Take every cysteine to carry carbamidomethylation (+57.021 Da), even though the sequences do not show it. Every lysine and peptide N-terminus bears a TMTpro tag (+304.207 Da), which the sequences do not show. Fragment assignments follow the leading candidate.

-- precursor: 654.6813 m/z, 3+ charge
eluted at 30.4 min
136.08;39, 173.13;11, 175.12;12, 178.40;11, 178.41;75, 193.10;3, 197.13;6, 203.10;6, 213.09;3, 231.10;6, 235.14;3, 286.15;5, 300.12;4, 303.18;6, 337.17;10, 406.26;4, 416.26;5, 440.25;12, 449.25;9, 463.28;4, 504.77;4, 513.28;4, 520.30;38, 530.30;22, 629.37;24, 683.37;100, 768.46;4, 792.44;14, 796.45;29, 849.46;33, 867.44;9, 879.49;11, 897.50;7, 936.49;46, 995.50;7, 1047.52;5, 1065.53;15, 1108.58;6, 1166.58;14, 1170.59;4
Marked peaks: 175.12 y1+ +R; 303.18 y2+ +Q; 416.26 y3+ +L; 530.30 y4+ +N; 629.37 y5+ +V; 792.44 y6+ +Y; 849.46 y7+ +G; 936.49 y8+ +S; 1065.53 y9+ +E; 1166.58 y10+ +T; 406.26 b1+ +T; 463.28 b2+ +G; 520.30 b3+ +G; 683.37 b4+ +Y; 796.45 b5+ +L; 897.50 b6+ +T; 1170.59 b9+ +ESG; 286.15 y2-NH3+; 513.28 y4-NH3+; 1047.52 y9-H2O+; 879.49 b6-H2O+; 768.46 a5+; 203.10 int(TE-CO); 213.09 int(TE-H2O); 231.10 int(TE); 136.08 imm(Y)
Candidates:
1. TGGYLTESGYVNLQR, probability 0.99
PTMs: only the fixed ones; Mass error: +2.1 ppm; Intensity explained: 73%; Bonds covered: 14 of 14; Neutral mass: 1961.022 Da; Residues whose order the peaks leave open: none

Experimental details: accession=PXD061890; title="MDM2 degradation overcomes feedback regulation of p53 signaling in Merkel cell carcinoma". Taxon: Homo sapiens. Digested with trypsin. The instrument was Orbitrap Fusion Lumos, and the fragmentation method was HCD.